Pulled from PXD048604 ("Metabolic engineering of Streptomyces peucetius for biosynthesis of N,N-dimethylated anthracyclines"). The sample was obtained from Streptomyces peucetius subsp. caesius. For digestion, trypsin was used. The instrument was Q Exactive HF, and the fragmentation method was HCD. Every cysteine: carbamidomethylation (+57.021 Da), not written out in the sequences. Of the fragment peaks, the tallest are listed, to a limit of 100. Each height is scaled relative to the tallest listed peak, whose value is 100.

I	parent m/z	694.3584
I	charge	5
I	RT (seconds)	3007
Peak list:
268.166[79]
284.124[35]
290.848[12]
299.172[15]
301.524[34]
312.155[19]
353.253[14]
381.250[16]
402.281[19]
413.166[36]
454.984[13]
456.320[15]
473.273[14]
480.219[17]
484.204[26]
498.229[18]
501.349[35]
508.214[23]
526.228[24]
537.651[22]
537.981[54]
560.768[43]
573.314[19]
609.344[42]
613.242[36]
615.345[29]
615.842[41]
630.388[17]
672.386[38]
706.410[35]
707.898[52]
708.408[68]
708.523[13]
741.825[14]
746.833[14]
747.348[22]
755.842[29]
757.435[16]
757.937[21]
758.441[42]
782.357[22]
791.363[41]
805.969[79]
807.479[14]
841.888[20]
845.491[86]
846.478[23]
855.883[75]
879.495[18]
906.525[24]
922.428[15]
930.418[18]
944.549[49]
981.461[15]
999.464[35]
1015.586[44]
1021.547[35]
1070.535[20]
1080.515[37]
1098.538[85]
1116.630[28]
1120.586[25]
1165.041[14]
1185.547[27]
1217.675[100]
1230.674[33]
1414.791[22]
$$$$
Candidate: EATSHPAPAHVPDAEAEFPVAINTAVSQEVVKR [0.99]
Modified residues: none
Error: +2.2 ppm
Intensity explained: 65%
Backbone bonds with an ion: 19 of 32
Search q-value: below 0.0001
Peaks accounted for: 268.166 is internal-PVA | 284.124 is b3-H2O | 299.172 is internal-AIN | 312.155 is internal-VPD | 381.250 is internal-PVAI | 402.281 is y3 | 413.166 is internal-PDAE | 484.204 is internal-PDAEA | 498.229 is a5 | 501.349 is y4 | 508.214 is b5-H2O | 526.228 is b5 | 537.651 is y15+++ | 573.314 is internal-PAPAHV | 613.242 is internal-PDAEAE | 615.842 is y11++ | 630.388 is y5 | 672.386 is y12++ | 707.898 is y13++ | 746.833 is b15-H2O++ | 755.842 is b15++ | 757.435 is y14++ | 757.937 is y14++ isotope | 758.441 is y6 | 782.357 is b16-H2O++ | 791.363 is b8 | 805.969 is y15++ | 845.491 is y7 | 855.883 is b17++ | 879.495 is y16++ | 944.549 is y8 | 981.461 is b10-H2O | 999.464 is b10 | 1015.586 is y9 | 1070.535 is a11 | 1080.515 is b11-H2O | 1098.538 is b11 | 1116.630 is y10 | 1230.674 is y11 | 1414.791 is y13